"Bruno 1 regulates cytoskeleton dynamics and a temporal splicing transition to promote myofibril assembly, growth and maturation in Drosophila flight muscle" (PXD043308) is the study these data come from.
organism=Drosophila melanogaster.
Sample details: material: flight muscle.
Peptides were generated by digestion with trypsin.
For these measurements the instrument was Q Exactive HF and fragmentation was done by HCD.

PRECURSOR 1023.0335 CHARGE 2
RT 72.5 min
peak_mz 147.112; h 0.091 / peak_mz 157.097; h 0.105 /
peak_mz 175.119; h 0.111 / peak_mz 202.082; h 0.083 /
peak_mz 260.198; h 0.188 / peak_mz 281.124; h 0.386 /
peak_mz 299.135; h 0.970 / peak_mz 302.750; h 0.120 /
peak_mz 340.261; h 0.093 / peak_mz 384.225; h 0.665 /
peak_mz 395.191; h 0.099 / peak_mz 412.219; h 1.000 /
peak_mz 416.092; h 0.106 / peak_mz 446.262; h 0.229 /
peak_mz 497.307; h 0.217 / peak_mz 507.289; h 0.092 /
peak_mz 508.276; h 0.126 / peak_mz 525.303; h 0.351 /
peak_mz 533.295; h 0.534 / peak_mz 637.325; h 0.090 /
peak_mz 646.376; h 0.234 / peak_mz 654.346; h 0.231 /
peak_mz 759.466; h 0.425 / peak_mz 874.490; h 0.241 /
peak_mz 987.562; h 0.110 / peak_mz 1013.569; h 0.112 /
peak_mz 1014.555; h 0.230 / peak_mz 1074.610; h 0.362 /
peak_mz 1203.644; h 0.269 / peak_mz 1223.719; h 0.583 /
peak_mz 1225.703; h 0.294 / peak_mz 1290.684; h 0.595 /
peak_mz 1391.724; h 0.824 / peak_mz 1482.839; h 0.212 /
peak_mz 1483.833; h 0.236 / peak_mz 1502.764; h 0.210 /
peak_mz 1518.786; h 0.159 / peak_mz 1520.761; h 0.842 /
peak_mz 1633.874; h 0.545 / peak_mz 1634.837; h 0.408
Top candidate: PSNLLETSESLDLLSGEIK
Estimated probability: 99%
Precursor mass error: -2.5 ppm
Matched intensity: 79%
Protein: LD30122p (Vap33, Q9W4N8)
Position in protein: 183-201
Identified fragments:
  147.112 y1
  157.097 a2
  202.082 SN internal
  260.198 y2
  281.124 b3-H2O
  299.135 b3
  384.225 a4
  395.191 b4-NH3
  412.219 b4
  446.262 y4
  497.307 a5
  507.289 b5-H2O
  508.276 b5-NH3
  525.303 b5
  533.295 y5
  637.325 b6-NH3
  646.376 y6
  654.346 b6
  759.466 y7
  874.490 y8
  987.562 y9
  1074.610 y10
  1203.644 y11
  1290.684 y12
  1391.724 y13
  1502.764 y14-H2O
  1520.761 y14
  1633.874 y15